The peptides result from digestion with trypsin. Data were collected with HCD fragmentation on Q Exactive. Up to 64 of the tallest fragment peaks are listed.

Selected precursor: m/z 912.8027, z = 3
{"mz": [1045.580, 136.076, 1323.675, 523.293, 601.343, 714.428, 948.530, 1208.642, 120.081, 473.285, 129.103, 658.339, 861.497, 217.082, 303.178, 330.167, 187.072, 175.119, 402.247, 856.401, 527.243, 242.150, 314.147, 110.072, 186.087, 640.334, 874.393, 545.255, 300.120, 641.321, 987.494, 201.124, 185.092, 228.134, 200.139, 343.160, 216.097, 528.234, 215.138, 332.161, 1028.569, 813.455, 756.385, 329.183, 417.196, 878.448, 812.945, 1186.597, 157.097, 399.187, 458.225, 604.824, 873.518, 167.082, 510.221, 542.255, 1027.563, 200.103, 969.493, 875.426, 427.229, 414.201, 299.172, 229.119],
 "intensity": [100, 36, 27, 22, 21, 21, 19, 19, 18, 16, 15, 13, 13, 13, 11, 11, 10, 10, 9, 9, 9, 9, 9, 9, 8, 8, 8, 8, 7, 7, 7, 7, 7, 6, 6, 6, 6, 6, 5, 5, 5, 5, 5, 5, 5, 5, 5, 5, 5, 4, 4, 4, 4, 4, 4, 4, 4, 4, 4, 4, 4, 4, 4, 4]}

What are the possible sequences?
TDLSQLSEIQANIDYPSFLQAVQR, 0.99

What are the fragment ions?
120.081 → F immonium
136.076 → Y immonium
157.097 → int PS-CO
167.082 → int PS-H2O
175.119 → y1
185.092 → int PS
186.087 → int AN
200.103 → int QA
200.139 → int NI-CO
201.124 → int LS
216.097 → int SQ
217.082 → b2
228.134 → int NI
229.119 → int DL
242.150 → int QL
299.172 → int ANI
303.178 → y2
314.147 → int QAN
329.183 → int LSQ
330.167 → b3
332.161 → int PSF
343.160 → int NID
399.187 → b4-H2O
402.247 → y3
414.201 → int ANID
417.196 → b4
427.229 → int IQAN
458.225 → int QLSE
473.285 → y4
523.293 → y9++
527.243 → b5-H2O
528.234 → b5-NH3
545.255 → b5
601.343 → y5
604.824 → y10++
640.334 → b6-H2O
641.321 → b6-NH3
658.339 → b6
714.428 → y6
856.401 → b8-H2O
861.497 → y7
948.530 → y8
969.493 → b9-H2O
987.494 → b9
1027.563 → y9-H2O
1045.580 → y9
1186.597 → b11
1208.642 → y10
1323.675 → y11

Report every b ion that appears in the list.
b2, b3, b4, b5, b6, b9 and b11.

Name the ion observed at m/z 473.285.
The peak at m/z 473.285 is y4: the last 4 residues (AVQR), charge 1+.